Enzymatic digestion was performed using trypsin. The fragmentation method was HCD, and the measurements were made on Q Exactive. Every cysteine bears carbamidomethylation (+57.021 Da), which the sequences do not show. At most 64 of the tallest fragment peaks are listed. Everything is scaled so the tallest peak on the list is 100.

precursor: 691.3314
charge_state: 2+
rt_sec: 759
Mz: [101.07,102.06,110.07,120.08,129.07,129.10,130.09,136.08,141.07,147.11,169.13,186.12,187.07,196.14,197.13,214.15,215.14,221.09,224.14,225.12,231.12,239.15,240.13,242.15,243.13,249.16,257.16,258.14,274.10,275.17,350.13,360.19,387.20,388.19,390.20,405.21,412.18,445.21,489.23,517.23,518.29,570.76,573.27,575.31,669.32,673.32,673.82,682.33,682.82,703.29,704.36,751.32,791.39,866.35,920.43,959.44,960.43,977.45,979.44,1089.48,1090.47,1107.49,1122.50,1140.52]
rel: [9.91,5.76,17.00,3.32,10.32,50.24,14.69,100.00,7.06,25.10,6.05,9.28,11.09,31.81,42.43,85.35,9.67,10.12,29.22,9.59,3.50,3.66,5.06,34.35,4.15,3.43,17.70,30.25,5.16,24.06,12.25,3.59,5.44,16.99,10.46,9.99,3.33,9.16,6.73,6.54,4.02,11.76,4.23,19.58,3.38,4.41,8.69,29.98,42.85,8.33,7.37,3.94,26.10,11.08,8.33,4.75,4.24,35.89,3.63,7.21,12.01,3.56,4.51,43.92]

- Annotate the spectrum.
  y1 at 147.11; y2 at 275.17; y3 at 390.20; y4 at 518.29; y5 at 575.31; y6 at 704.36; y7 at 791.39; y8 at 920.43; y9 at 977.45; y9++ at 489.23; y10 at 1140.52; y10++ at 570.76; b2 at 242.15; b3 at 405.21; b10 at 1107.49; y1-H2O at 129.10; y1-NH3 at 130.09; y2-H2O at 257.16; y2-NH3 at 258.14; y9-H2O at 959.44; y9-NH3 at 960.43; y10-H2O at 1122.50; b2-H2O at 224.14; b2-NH3 at 225.12; b3-H2O at 387.20; b3-NH3 at 388.19; b4-NH3 at 445.21; b5-H2O at 573.27; b10-H2O at 1089.48; b10-NH3 at 1090.47; a1 at 101.07; a2 at 214.15; parent-H2O++ at 682.33; parent-NH3++ at 682.82; GK internal at 186.12; GE internal at 187.07; YG internal at 221.09; GES internal at 274.10; YGE internal at 350.13; immonium E at 102.06; immonium Y at 136.08

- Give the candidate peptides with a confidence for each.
  1) QLYGESEGKDQK	good, 90%